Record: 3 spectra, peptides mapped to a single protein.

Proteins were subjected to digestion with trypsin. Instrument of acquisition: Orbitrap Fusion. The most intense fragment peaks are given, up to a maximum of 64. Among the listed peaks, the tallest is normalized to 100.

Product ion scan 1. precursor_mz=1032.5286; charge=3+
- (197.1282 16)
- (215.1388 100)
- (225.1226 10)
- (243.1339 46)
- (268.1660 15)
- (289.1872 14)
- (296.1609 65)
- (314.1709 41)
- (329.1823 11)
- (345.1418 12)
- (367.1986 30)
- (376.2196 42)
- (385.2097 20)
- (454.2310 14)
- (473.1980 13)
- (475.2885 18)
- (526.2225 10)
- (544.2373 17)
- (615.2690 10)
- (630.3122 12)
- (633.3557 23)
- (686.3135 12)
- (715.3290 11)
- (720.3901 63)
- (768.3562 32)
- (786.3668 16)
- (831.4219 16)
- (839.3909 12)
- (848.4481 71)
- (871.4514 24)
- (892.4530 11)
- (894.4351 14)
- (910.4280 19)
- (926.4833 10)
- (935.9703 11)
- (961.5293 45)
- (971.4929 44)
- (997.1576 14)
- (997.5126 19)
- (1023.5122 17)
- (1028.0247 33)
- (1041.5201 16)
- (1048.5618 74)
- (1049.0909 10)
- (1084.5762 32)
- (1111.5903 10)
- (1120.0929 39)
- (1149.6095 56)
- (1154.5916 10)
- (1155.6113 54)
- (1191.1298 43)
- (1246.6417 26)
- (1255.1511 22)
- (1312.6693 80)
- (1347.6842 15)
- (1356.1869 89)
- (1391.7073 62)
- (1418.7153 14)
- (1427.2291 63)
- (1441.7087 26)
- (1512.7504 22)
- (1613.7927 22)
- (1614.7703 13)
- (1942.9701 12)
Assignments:
289.19: y3 +AAK
376.22: y4 +S
475.29: y5 +V
633.36: y7 +SA
720.39: y8 +S
848.45: y9 +Q
961.53: y10 +L
1048.56: y11 +S
1149.61: y12 +T
1312.67: y13 +Y
1441.71: y14 +E
1512.75: y15 +A
1613.79: y16 +T
871.45: y17^2 +K
935.97: y18^2 +E
971.49: y19^2 +A
1028.02: y20^2 +I
1084.58: y21^2 +L
1120.09: y22^2 +A
1155.61: y23^2 +A
1191.13: y24^2 +A
1255.15: y25^2 +Q
1356.19: y27^2 +SD
1391.71: y28^2 +A
1427.23: y29^2 +A
243.13: b2 +EI
314.17: b3 +A
385.21: b4 +A
715.33: b7 +SDQ
786.37: b8 +A
1041.52: b11 +AAL
1154.59: b12 +I
892.45: b18^2
831.42: y9-NH3
1111.59: y22-NH3^2
1246.64: y25-NH3^2
1347.68: y27-NH3^2
1418.72: y29-NH3^2
225.12: b2-H2O
296.16: b3-H2O
367.20: b4-H2O
454.23: b5-H2O
768.36: b8-H2O
839.39: b9-H2O
910.43: b10-H2O
1023.51: b11-H2O
215.14: a2
329.18: internal-AEK
345.14: internal-AASD
Likeliest peptide: EIAASDQAAALIAEKTAEYTSLQSSAVSAAK (very strong)

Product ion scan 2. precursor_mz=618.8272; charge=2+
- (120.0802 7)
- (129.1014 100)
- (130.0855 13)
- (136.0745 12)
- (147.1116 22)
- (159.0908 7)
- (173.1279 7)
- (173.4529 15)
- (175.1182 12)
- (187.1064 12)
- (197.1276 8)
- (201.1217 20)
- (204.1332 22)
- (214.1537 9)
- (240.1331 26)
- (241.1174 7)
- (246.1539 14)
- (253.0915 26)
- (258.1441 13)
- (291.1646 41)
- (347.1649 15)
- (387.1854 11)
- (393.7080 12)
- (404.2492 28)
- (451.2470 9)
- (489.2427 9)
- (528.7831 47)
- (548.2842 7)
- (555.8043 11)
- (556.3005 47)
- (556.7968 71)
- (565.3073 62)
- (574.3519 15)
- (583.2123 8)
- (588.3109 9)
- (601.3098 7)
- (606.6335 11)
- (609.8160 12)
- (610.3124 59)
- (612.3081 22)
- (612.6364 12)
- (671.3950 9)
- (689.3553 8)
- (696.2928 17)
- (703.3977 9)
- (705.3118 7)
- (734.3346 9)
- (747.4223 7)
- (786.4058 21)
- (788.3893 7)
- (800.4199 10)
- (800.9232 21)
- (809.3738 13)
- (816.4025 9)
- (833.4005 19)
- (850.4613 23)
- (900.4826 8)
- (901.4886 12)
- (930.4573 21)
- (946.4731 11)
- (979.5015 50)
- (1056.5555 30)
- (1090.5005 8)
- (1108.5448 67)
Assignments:
147.11: y1 +K
204.13: y2 +G
291.16: y3 +S
404.25: y4 +L
574.35: y6 +AV
703.40: y7 +E
850.46: y8 +F
979.50: y9 +E
1108.54: y10 +E
258.14: b2 +KE
387.19: b3 +E
734.33: b6 +FEA
833.40: b7 +V
946.47: b8 +L
129.10: y1-H2O
130.09: y1-NH3
187.11: y2-NH3
240.13: b2-H2O
241.12: b2-NH3
609.82: precursor-H2O^2
610.31: precursor-NH3^2
120.08: imm. F
Likeliest peptide: KEEFEAVLSGK (very strong)

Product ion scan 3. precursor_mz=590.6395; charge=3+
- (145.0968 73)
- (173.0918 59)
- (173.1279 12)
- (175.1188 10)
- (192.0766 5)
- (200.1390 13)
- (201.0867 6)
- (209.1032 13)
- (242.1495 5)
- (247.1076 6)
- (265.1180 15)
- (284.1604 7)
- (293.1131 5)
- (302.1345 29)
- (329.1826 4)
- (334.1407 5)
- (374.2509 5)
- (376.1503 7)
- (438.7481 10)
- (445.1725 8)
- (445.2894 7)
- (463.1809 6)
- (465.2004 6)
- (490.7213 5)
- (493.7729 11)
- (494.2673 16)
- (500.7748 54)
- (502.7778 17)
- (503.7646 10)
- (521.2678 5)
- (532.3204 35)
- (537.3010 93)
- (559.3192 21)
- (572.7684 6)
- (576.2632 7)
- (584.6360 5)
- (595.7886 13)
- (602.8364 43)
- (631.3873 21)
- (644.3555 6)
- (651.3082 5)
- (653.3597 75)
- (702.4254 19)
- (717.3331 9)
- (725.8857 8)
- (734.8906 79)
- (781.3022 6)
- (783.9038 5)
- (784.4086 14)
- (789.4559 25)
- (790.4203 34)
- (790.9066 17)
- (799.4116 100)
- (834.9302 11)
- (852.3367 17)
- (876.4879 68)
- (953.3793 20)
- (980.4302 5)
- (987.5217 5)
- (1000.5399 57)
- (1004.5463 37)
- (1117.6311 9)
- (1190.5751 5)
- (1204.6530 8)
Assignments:
175.12: y1 +R
374.25: y3 +AK
445.29: y4 +A
532.32: y5 +S
631.39: y6 +V
702.43: y7 +A
789.46: y8 +S
876.49: y9 +S
438.75: y9^2
1004.55: y10 +Q
502.78: y10^2
1117.63: y11 +L
559.32: y11^2
1204.65: y12 +S
602.84: y12^2
653.36: y13^2 +T
734.89: y14^2 +Y
799.41: y15^2 +E
834.93: y16^2 +A
173.09: b2 +TA
302.13: b3 +E
465.20: b4 +Y
987.52: y10-NH3
493.77: y10-H2O^2
494.27: y10-NH3^2
644.36: y13-H2O^2
725.89: y14-H2O^2
145.10: a2
584.64: precursor-H2O^3
200.14: internal-AK
201.09: internal-AE
242.15: internal-LQ
247.11: internal-YT-H2O
265.12: internal-YT
293.11: internal-EY
329.18: internal-SLQ
Likeliest peptide: TAEYTSLQSSAVSAAKR (very strong)

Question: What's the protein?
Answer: Acetyl-CoA carboxylase carboxyltransferase component (ABID13_002804, A0A3E2VK74, Enterocloster citroniae).

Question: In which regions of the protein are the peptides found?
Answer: KEEFEAVLSGK (298-308), EIAASDQAAALIAEKTAEYTSLQSSAVSAAK (414-444), TAEYTSLQSSAVSAAKR (429-445).

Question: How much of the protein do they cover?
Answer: 43 out of 483 residues (9%).